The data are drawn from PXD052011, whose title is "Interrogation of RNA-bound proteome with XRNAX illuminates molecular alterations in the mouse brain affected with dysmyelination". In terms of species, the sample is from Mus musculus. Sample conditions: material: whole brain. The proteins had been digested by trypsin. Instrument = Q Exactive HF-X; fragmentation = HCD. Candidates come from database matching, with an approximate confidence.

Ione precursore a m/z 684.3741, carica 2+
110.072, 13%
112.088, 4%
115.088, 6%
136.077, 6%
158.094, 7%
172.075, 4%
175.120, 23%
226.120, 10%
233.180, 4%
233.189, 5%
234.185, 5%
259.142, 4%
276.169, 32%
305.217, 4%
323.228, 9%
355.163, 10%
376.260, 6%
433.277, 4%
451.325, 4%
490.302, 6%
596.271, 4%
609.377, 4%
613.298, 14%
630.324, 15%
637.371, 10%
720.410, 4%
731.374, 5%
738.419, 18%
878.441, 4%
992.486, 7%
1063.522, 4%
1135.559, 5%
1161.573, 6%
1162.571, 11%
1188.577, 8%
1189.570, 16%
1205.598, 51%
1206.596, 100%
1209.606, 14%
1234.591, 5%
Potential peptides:
1) [+304.2071]-ANFTPQETR	very strong, 99%
Chemical formula: C53[13C]7H95N15[15N]2O19
Monoisotopic mass: 1366.7166 Da
Precursor error: +12.5 ppm
Share of listed intensity explained: 36%
Cleavages seen: 6 of 8
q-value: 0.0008
Species: Mus musculus
Neutral mass: 1366.734 Da
Ion assignments:
m/z 112.088: immonium R-NH3
m/z 158.094: y(1)-NH3
m/z 175.120: y(1)
m/z 259.142: y(2)-NH3
m/z 276.169: y(2)
m/z 305.217: tag ion
m/z 355.163: internal PQE
m/z 490.302: b(2)
m/z 609.377: a(3)
m/z 613.298: y(5)-NH3
m/z 630.324: y(5)
m/z 637.371: b(3)
m/z 720.410: b(4)-H2O
m/z 731.374: y(6)
m/z 738.419: b(4)
m/z 878.441: y(7)
m/z 992.486: y(8)